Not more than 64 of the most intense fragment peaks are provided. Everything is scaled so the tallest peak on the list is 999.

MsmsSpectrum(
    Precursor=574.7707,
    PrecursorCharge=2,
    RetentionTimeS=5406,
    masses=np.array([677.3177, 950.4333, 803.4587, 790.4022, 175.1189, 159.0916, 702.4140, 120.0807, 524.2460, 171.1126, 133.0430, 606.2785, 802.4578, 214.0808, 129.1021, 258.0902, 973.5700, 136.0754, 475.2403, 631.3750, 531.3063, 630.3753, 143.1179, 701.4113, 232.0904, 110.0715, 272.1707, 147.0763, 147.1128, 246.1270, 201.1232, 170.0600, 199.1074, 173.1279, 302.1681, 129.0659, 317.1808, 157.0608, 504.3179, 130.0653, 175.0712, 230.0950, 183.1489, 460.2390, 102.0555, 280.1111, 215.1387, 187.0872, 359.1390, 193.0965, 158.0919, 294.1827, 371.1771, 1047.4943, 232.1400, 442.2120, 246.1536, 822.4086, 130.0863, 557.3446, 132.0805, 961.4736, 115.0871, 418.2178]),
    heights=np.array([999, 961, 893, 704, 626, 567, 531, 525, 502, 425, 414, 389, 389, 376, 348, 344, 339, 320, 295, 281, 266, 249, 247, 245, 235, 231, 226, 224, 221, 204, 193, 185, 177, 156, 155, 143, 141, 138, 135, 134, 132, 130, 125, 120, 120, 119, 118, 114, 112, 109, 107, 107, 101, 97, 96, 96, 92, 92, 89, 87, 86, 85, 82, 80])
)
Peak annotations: C(cam) immonium 133.0430; y1-NH3+ 158.0919; W immonium 159.0916; a2+ 171.1126; y1+ 175.1189; b2+ 199.1074; y2+ 232.1400; b3+ 359.1390; internal PC[Carbamidomethyl]L 371.1771; y3+ 418.2178; internal PC[Carbamidomethyl]LA 442.2120; y4+ 475.2403; y9++ 524.2460; y5+ 606.2785; y6+ 677.3177; y7+ 790.4022; y8+ 950.4333; y9+ 1047.4943
Candidates, best first:
1. TPC[Carbamidomethyl]LAMGWGR, probability 99%
Mods: carbamidomethylation on C3 | Monoisotopic mass: 1147.5267 Da | Precursor error: +0.2 ppm | Cleavages seen: 9 of 9 | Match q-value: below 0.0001 | Order taken from the database: none
Probably mixed in: SSGLTAVWVAR (2+), giving b2+ 175.0712; b3+ 232.0904; y2+ 246.1536; y4+ 531.3063; y5+ 630.3753; y6+ 701.4113; y7+ 802.4578

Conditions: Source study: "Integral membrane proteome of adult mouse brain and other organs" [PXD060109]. The sample is from Mus musculus. Sample conditions: genotype: wild type; material: spleen; extract: integral membrane fraction (carbonate-extracted); time: adult. Digestion enzyme: trypsin.